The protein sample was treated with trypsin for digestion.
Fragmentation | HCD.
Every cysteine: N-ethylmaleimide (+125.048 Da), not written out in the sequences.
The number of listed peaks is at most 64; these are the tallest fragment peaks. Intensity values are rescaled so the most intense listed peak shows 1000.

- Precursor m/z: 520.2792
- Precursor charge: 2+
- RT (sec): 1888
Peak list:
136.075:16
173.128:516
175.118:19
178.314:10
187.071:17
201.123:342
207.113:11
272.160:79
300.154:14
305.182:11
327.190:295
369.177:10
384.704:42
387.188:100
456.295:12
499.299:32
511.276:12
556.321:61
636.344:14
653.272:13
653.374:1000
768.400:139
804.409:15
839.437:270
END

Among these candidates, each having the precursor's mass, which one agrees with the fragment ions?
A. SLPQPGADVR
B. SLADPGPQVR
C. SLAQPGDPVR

Answer B: SLADPGPQVR. b and y ions matched in the spectrum: 3 for A, 11 for B and 6 for C.

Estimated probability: 0.99
Explained peaks:
mz,ion
175.118,y1
499.299,y4
556.321,y5
653.374,y6
327.190,y6²⁺
768.400,y7
384.704,y7²⁺
839.437,y8
201.123,b2
272.160,b3
387.188,b4
636.344,y6-NH3
369.177,b4-H2O
173.128,a2
511.276,prec-H2O²⁺
187.071,int(AD)
300.154,int(LAD)